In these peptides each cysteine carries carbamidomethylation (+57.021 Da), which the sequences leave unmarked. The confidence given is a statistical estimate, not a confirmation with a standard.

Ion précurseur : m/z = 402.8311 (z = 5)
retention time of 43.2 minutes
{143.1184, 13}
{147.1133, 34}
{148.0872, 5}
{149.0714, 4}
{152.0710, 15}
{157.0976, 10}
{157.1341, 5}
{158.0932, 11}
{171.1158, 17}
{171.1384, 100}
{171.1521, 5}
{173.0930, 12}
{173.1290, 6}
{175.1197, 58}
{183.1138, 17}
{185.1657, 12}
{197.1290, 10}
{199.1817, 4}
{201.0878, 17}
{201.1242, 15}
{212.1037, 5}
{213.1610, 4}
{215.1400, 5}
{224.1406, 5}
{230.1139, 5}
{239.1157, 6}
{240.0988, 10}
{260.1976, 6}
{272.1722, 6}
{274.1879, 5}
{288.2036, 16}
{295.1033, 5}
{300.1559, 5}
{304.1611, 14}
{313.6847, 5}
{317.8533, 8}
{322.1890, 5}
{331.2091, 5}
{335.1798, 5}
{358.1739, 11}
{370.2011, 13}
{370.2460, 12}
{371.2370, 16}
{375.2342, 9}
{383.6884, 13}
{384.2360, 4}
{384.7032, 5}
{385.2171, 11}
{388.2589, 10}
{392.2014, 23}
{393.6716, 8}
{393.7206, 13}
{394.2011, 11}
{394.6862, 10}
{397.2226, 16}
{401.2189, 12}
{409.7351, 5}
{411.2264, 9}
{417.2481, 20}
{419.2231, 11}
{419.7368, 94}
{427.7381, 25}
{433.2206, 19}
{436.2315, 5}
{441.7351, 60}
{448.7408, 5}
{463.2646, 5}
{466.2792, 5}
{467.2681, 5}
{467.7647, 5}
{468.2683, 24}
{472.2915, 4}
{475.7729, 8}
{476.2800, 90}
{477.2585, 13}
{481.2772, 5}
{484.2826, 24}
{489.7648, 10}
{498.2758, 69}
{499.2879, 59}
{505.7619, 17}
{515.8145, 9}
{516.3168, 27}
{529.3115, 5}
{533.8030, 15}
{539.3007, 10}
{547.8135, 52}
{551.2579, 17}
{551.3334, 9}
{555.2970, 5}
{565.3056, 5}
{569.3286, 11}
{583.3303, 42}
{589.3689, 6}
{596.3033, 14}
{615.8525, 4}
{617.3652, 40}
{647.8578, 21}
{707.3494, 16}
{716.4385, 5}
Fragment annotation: 147.11 y1 +K, 260.20 y2 +L, 388.26 y3 +Q, 516.32 y4 +Q, 617.37 y5 +T, 716.44 y6 +V, 335.18 b5 2+, 392.20 b6 2+ +N, 441.74 b7 2+ +V, 498.28 b8 2+ +L, 547.81 b9 2+ +V, 583.33 b10 2+ +A, 647.86 b11 2+ +E, 370.25 y3-H2O, 499.29 y4-NH3, 383.69 b6-NH3 2+, 433.22 b7-NH3 2+, 489.76 b8-NH3 2+, 539.30 b9-NH3 2+, 300.16 int VAE, 358.17 int TQQ
Putative IDs:
* KKM[Oxidation]QHNVLVAEVTQQLK	0.99
Mods: oxidation on M3 | Calculated monoisotopic mass: 2009.1092 Da | Precursor mass error: +4.9 ppm | Order taken from the database: K1-H5

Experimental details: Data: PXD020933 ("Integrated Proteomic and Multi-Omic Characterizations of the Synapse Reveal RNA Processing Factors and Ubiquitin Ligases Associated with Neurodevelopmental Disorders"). Species listed for the study: Homo sapiens and Mus musculus. Sample conditions: material: cortex; genotype: wild type; treatment: immunoprecipitation with anti-CUL3; time: adult; extract: immunoprecipitate. Peptides were produced with trypsin as the protease. Peptides were fragmented with HCD and the spectra were recorded on Q Exactive.